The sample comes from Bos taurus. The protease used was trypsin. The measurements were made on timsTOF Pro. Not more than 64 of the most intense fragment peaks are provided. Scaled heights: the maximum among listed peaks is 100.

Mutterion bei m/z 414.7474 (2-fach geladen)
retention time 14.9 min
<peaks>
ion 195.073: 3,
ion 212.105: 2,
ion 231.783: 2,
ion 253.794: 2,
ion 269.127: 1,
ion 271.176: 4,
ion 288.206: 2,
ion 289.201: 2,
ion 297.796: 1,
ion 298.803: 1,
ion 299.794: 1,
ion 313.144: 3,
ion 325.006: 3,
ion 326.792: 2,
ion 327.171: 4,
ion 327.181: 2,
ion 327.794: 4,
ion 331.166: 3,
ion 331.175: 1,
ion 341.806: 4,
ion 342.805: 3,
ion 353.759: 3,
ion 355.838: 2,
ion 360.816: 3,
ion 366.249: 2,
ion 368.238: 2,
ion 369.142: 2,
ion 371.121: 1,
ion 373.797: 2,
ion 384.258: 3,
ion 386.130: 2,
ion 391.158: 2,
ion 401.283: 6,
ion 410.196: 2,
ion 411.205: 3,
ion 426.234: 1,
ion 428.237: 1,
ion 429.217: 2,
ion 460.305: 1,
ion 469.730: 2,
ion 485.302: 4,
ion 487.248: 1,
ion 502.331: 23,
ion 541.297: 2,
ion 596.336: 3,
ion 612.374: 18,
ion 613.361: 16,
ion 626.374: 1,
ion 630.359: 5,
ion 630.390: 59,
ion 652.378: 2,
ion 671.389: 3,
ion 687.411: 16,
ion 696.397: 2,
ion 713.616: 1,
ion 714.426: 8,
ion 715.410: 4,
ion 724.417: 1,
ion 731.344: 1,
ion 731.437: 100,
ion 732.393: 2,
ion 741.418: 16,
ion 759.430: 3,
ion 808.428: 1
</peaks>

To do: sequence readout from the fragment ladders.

The neutral mass is 827.480 Da for the 2+ precursor at m/z 414.7474.

y series | from C-terminus | start H2O + H+ (19.018):
y2 288.206: +269.188 = a gap consistent with L/I + R
y3 401.283: +113.077 = L/I
y4 502.331: +101.048 = T
y5 630.390: +128.059 = Q
y6 731.437: +101.047 = T
Interval from the last y ion to the full peptide (MH+): 97.05 = P

Reading from the N-terminal end, the b series starts at a proton (1.007):
b 327.171: +326.164 = an open gap
b 541.297: +214.126 = a gap consistent with L/I + T
The whole peptide (MH+ - H2O) lies 269.18 above the last b ion, matching a gap consistent with L/I + R

What the steps support is PTQTL<gap 269.188>; they leave the rest open. I and L are not distinguished.

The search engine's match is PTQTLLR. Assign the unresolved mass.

LR weighs 269.185, for the gap of 269.188.
Peptide mass: 827.487 Da (calculated).

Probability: 99%
Fragment annotation: 288.21: y(2), 401.28: y(3), 502.33: y(4), 630.39: y(5), 731.44: y(6), 327.17: b(3), 541.30: b(5), 271.18: y(2)-NH3, 384.26: y(3)-NH3, 485.30: y(4)-NH3, 612.37: y(5)-H2O, 613.36: y(5)-NH3, 410.20: b(4)-H2O